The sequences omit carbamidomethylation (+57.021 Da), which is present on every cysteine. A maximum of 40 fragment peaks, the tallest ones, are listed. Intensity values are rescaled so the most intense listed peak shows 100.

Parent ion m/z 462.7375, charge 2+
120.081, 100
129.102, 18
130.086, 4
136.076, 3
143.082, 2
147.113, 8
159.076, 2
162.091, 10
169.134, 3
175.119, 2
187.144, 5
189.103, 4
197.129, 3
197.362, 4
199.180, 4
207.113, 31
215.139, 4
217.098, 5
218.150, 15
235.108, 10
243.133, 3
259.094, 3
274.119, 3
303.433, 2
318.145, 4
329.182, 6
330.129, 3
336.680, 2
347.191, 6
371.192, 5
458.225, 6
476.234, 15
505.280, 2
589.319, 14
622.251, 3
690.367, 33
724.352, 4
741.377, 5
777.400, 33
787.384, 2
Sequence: FSTIEEAK (fairly high, 95%)
Explained intensity: 84%
Bond coverage: 7 of 7
Residues the ladder does not order: none
Assigned peaks: imm F (120.08), y1-H2O (129.10), y1-NH3 (130.09), y1 (147.11), int(TI-CO) (187.14), int(TI-H2O) (197.13), a2 (207.11), int(TI) (215.14), b2-H2O (217.10), y2 (218.15), b2 (235.11), int(IE) (243.13), int(EE) (259.09), b3-H2O (318.15), y3-H2O (329.18), int(EEA) (330.13), y6-H2O²⁺ (336.68), y3 (347.19), y4-H2O (458.23), y4 (476.23), y5 (589.32), y6 (690.37), y7 (777.40)

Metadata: Protease: trypsin. The peptide ions were fragmented by HCD.